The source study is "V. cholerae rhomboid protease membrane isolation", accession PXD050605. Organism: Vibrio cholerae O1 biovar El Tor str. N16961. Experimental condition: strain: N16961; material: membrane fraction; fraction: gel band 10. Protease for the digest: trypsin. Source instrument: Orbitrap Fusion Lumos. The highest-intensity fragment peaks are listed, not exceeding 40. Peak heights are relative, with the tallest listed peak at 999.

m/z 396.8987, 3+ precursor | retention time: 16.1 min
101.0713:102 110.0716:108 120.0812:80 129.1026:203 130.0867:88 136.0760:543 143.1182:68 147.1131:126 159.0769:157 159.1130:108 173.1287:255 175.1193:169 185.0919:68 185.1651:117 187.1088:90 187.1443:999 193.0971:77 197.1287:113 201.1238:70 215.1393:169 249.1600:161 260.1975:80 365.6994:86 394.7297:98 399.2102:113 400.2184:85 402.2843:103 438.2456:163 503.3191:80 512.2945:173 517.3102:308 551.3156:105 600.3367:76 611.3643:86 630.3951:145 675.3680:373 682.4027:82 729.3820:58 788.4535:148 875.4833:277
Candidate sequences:
* TLVSLGDKVEK (prob. 99%)
Mods: none
Explained intensity: 54%
Backbone bonds with an ion: 6 of 10
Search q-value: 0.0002
Source protein: Succinylglutamate desuccinylase/Aspartoacylase catalytic domain-containing protein (VC_2282, Q9KPT0)
Protein positions: 271-281
Neutral mass: 1187.674 Da
Identified fragments: y1-H2O 129.1026 | y1-NH3 130.0867 | y1 147.1131 | internal VS-CO 159.1130 | internal SL-CO 173.1287 | internal VS 187.1088 | a2 187.1443 | b2-H2O 197.1287 | internal SL 201.1238 | b2 215.1393 | y7++ 394.7297 | internal GDKV 400.2184 | y8++ 438.2456 | y4 503.3191 | y5-H2O 600.3367 | y6 675.3680 | y7 788.4535 | y8 875.4833
Probably mixed in: DAGYTAVISHR, charge 3, m/z 397.20; its peaks: y1 175.1193 | y3 399.2102 | y4 512.2945 | y5 611.3643 | y6 682.4027